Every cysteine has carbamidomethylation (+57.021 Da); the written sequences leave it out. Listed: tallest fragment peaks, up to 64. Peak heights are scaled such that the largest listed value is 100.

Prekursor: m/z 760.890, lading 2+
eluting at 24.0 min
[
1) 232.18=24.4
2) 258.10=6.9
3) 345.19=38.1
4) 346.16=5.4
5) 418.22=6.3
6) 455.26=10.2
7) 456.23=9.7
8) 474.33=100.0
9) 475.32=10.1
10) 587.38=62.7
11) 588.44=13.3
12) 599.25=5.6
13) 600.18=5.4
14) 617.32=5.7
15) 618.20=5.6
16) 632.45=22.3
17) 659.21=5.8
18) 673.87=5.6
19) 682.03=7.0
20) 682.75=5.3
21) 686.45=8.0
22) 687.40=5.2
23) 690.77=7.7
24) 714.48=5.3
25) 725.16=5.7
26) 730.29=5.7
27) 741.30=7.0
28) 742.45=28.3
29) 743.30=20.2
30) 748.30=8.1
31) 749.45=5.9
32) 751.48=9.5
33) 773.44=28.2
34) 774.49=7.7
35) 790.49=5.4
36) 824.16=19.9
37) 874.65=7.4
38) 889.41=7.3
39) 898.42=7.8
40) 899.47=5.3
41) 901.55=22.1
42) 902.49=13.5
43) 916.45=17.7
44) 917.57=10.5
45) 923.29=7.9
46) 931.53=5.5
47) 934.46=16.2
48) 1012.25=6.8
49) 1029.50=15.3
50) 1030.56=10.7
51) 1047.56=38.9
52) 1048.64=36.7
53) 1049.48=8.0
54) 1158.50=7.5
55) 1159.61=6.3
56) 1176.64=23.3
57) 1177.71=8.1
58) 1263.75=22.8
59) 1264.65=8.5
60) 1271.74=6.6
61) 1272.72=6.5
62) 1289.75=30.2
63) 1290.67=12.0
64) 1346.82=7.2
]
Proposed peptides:
  SAVSQM(+15.99)QSVIELGR (prob. 0.99)
Elemental formula: C62H109N19O23S
Share of listed intensity explained: 66%
Backbone bonds with an ion: 9 of 13
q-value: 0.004
Organism: Homo sapiens
Neutral mass: 1519.765 Da
Cleavage: one end was not made by the enzyme
Order taken from the database: S1-A2, S4-M6, E11-L12
Assignments:
y2 232.18
y4 474.33
y5 587.38
y6 686.45
y7 773.44
y8 901.55
y11 1263.75
y11++ 632.45
y12++ 682.03
b3 258.10
b7 748.30
b9 934.46
b10 1047.56
b12 1289.75
b13 1346.82
b5-H2O 455.26
b7-H2O 730.29
b9-H2O 916.45
b10-H2O 1029.50
b12-H2O 1271.74
b4 or y3 345.19
y10 or b11 1176.64
y4 isotope 475.32
y5 isotope 588.44
y7 isotope 774.49
y8 isotope 902.49
b9-H2O isotope 917.57
y11 isotope 1264.65
b12 isotope 1290.67

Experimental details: Species of origin: Homo sapiens. Experimental condition: strain: HEK293T; material: cells (anti-Flag affinity purification eluate); treatment: bait: Flag-tagged IARS1 construct; extract: anti-Flag immunoprecipitation, in-gel trypsin digest. Protein digestion was performed with trypsin. Acquisition instrument: Orbitrap Fusion Lumos. Fragment tolerance: 0.5 m/z.